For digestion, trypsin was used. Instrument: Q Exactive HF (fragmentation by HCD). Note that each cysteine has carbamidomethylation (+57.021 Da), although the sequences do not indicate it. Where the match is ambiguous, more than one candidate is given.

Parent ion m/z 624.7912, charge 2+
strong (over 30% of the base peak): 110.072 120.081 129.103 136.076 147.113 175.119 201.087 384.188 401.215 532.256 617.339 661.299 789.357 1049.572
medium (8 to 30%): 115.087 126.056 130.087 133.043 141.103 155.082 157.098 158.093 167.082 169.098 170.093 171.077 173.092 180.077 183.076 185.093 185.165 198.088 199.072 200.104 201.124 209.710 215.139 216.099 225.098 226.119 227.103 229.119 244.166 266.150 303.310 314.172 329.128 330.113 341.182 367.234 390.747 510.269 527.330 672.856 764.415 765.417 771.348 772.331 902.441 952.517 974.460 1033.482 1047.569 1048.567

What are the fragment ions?
175.119 y1 +R | 401.215 y3 +PE | 532.256 y4 +M | 661.299 y5 +E | 789.357 y6 +Q | 902.441 y7 +L | 1033.482 y8 +M | 216.099 b2 +QS | 158.093 y1-NH3 | 384.188 y3-NH3 | 771.348 y6-H2O | 772.331 y6-NH3 | 198.088 b2-H2O | 199.072 b2-NH3 | 329.128 b3-H2O | 330.113 b3-NH3

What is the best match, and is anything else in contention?
1. QSMLQEMPER: very high